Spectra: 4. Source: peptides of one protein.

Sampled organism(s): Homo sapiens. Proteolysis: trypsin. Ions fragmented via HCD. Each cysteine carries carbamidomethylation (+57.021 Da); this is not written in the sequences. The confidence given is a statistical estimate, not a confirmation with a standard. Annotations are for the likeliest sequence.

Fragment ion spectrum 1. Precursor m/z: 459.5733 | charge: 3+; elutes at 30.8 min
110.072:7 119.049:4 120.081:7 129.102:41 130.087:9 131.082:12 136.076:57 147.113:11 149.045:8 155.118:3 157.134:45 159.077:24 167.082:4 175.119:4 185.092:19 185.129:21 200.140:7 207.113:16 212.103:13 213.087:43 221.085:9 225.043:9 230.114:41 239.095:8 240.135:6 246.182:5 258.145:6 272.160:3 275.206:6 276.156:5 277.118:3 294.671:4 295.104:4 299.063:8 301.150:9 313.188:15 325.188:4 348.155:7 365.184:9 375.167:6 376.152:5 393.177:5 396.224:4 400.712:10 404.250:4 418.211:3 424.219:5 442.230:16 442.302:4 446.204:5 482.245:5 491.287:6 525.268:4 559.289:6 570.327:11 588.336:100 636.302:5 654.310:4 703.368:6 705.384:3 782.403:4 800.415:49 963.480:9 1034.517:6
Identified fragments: 147.113 [y1], 276.156 [y2], 404.250 [y3], 491.287 [y4], 588.336 [y5], 294.671 [y5²⁺], 703.368 [y6], 800.415 [y7], 400.712 [y7²⁺], 963.480 [y8], 482.245 [y8²⁺], 1034.517 [y9], 185.129 [b2], 272.160 [b3], 129.102 [y1-H2O], 130.087 [y1-NH3], 258.145 [y2-H2O], 570.327 [y5-H2O], 782.403 [y7-H2O], 325.188 [b4-H2O], 396.224 [b5-H2O], 559.289 [b6-H2O], 157.134 [a2], 131.082 [int. AS-CO], 159.077 [int. AS], 167.082 [int. PS-H2O], 185.092 [int. PS], 212.103 [int. ASA-H2O], 213.087 [int. PD], 230.114 [int. ASA], 301.150 [int. ASAA], 313.188 [int. PSK], 376.152 [int. YPD], 393.177 [int. SAAY], 442.230 [int. PSKQ[+0.9840]], 525.268 [int. PDPSK], 654.310 [int. PDPSKQ[+0.9840]], 136.076 [immonium Y]
Top candidate: LASAAYPDPSKQ[+0.9840]K
Probability correct: 99%
Not ruled out: none

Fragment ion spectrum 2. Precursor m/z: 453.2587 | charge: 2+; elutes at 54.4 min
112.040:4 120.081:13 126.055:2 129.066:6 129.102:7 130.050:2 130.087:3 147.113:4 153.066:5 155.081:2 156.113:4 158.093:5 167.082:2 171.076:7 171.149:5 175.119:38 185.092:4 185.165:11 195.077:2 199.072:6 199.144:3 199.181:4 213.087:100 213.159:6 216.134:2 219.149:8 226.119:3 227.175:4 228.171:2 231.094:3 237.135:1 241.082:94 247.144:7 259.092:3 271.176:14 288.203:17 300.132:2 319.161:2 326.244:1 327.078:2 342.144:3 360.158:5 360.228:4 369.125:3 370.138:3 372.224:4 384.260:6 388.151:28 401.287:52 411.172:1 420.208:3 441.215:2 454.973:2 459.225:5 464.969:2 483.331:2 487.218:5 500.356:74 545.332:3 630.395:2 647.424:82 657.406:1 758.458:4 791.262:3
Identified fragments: 175.119 [y1], 288.203 [y2], 401.287 [y3], 500.356 [y4], 647.424 [y5], 130.050 [b1], 259.092 [b2], 158.093 [y1-NH3], 271.176 [y2-NH3], 384.260 [y3-NH3], 483.331 [y4-NH3], 630.395 [y5-NH3], 758.458 [y6-H2O], 241.082 [b2-H2O], 388.151 [b3-H2O], 487.218 [b4-H2O], 185.165 [int. VI-CO], 199.181 [int. IL-CO], 213.159 [int. VI], 219.149 [int. FV-CO], 227.175 [int. IL], 247.144 [int. FV], 326.244 [int. VIL], 360.228 [int. FVI], 120.081 [immonium F]
Top candidate: [+42.0106]-SEFVILR
Probability correct: 99%
Not ruled out: none

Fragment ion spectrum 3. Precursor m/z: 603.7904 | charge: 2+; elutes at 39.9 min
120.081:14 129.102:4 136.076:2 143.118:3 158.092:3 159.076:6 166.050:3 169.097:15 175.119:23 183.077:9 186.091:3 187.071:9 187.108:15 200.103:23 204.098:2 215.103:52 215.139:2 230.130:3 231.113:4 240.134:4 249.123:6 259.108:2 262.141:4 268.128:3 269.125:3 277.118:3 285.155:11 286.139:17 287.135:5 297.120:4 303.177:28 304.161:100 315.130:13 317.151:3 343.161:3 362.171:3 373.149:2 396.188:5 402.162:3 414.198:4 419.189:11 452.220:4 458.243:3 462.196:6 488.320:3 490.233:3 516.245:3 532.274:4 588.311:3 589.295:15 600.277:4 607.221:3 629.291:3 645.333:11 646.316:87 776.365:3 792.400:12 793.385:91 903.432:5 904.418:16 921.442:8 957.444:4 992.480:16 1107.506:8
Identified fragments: 175.119 [y1], 304.161 [y2], 419.189 [y3], 532.274 [y4], 589.295 [y5], 646.316 [y6], 793.385 [y7], 921.442 [y8], 992.480 [y9], 1107.506 [y10], 215.103 [b2], 286.139 [b3], 414.198 [b4], 158.092 [y1-NH3], 287.135 [y2-NH3], 402.162 [y3-NH3], 629.291 [y6-NH3], 776.365 [y7-NH3], 904.418 [y8-NH3], 452.220 [y8-H2O²⁺], 268.128 [b3-H2O], 396.188 [b4-H2O], 600.277 [b6-H2O], 187.108 [a2], 159.076 [int. DA-CO], 187.071 [int. DA], 200.103 [int. AQ], 315.130 [int. DAQ], 343.161 [int. GGID], 462.196 [int. DAQF], 120.081 [immonium F]
Top candidate: VDAQFGGIDQ[+0.9840]R
Probability correct: 99%
Not ruled out: none

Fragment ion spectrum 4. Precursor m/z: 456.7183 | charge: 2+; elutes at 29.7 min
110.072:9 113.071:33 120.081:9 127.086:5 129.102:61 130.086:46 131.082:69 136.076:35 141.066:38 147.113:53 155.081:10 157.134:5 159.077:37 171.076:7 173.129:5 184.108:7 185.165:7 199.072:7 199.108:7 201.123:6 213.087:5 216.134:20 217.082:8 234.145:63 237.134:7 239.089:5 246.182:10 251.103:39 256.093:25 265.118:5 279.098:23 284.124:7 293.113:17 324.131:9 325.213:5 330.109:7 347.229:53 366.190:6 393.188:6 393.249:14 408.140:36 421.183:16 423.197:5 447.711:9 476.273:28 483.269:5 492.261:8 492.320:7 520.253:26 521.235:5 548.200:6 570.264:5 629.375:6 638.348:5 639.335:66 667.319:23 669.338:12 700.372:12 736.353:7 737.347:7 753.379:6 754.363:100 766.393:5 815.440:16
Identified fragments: 147.113 [y1], 234.145 [y2], 347.229 [y3], 476.273 [y4], 639.335 [y5], 754.363 [y6], 159.077 [b2], 129.102 [y1-H2O], 130.086 [y1-NH3], 216.134 [y2-H2O], 736.353 [y6-H2O], 141.066 [b2-H2O], 256.093 [b3-H2O], 548.200 [b5-H2O], 131.082 [a2], 447.711 [parent-H2O²⁺], 173.129 [int. LS-CO], 199.072 [int. TD-H2O], 201.123 [int. LS], 217.082 [int. TD], 251.103 [int. DY-CO], 265.118 [int. YQ[+0.9840]-CO], 279.098 [int. DY], 293.113 [int. YQ[+0.9840]], 408.140 [int. DYQ[+0.9840]], 136.076 [immonium Y]
Top candidate: GTDYQ[+0.9840]LSK
Probability correct: 99%
Not ruled out: none

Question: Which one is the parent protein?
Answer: Tyrosine--tRNA ligase, cytoplasmic (YARS1, P54577).

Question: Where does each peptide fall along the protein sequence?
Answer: GTDYQLSK (120-127), VDAQFGGIDQR (179-189), SEFVILR (273-279), LASAAYPDPSKQK (336-348).

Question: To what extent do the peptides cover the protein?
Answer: Of 528 residues, they cover 39 (7%).